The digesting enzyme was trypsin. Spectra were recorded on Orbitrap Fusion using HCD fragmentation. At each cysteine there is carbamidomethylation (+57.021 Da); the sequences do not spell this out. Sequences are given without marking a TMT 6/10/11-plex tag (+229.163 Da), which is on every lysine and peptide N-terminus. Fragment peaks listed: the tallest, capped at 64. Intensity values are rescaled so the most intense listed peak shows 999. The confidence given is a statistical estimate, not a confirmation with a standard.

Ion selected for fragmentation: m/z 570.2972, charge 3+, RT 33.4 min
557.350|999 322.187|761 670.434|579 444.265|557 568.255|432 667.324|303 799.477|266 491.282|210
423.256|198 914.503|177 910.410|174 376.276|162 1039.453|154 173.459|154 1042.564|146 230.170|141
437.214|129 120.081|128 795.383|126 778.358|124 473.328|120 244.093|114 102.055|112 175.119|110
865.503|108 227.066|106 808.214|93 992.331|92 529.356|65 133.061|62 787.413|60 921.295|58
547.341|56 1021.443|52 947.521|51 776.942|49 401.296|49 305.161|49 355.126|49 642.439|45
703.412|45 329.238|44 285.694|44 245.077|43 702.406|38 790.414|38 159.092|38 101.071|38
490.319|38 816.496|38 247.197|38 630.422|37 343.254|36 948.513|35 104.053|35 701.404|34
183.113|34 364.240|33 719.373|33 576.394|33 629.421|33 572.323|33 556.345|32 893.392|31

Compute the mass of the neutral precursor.
By the relation M = (m/z − 1.00728) × 3, M is 1707.870 Da.

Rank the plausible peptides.
VDIIEN[Deamidated]QVMDFR
How sure: 0.99

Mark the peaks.
ion	m/z
immonium Q	101.071
immonium E	102.055
immonium M	104.053
immonium F	120.081
y1	175.119
int. EN[Deamidated]-H2O	227.066
intact tag	230.170
int. N[Deamidated]Q	244.093
int. EN[Deamidated]	245.077
y2-NH3	305.161
y2	322.187
b1	329.238
y3	437.214
b2	444.265
a3	529.356
b3	557.350
y4	568.255
a4	642.439
y5	667.324
b4	670.434
y6-NH3	778.358
y6	795.383
b5	799.477
y7	910.410
b6	914.503
y8-H2O	1021.443
y8	1039.453
b7	1042.564

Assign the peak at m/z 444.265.
Peak m/z 444.265 -> b2: the first 2 residues (VD), charge 1+.

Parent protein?
Glutathione S-transferase Mu 3 (GSTM3, P21266), residues 101 to 112.